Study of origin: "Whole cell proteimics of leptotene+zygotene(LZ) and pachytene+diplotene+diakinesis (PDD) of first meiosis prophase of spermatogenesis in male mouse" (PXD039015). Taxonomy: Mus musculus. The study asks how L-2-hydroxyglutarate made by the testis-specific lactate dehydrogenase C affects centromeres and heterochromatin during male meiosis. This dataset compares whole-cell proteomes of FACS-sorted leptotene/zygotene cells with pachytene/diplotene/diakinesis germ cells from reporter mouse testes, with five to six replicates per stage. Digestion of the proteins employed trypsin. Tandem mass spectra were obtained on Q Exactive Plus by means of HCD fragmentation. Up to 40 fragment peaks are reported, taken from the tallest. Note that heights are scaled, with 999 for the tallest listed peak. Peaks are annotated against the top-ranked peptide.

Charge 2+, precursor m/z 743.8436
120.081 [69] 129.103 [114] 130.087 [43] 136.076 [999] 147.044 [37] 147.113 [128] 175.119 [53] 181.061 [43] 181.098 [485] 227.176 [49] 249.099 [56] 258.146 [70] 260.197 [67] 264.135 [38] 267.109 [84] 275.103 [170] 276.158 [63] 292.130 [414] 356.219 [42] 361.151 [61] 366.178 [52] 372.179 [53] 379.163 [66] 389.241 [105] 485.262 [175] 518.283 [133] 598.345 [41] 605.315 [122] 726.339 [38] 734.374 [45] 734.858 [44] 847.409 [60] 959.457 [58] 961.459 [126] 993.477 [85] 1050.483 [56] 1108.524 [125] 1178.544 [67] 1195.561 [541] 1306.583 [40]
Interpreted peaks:
| m/z | ion |
|---|---|
| 147.113 | y1 +K |
| 276.158 | y2 +E |
| 389.241 | y3 +L |
| 518.283 | y4 +E |
| 605.315 | y5 +S |
| 961.459 | y8 +NNQ |
| 1108.524 | y9 +F |
| 1195.561 | y10 +S |
| 292.130 | b2 +YQ |
| 379.163 | b3 +S |
| 129.103 | y1-H2O |
| 130.087 | y1-NH3 |
| 258.146 | y2-H2O |
| 1178.544 | y10-NH3 |
| 1306.583 | y11-NH3 |
| 275.103 | b2-NH3 |
| 361.151 | b3-H2O |
| 264.135 | a2 |
| 372.179 | internal-ELE |
| 120.081 | immonium F |
| 136.076 | immonium Y |
Proposed sequence: YQSFNNQSELEK
Certainty: fairly confident
Modified residues: none
Precursor mass error: -0.6 ppm
Cleavages seen: 8 of 11
Organism: Mus musculus
Neutral mass: 1485.673 Da
Order taken from the database: Y1-Q2, N5-Q7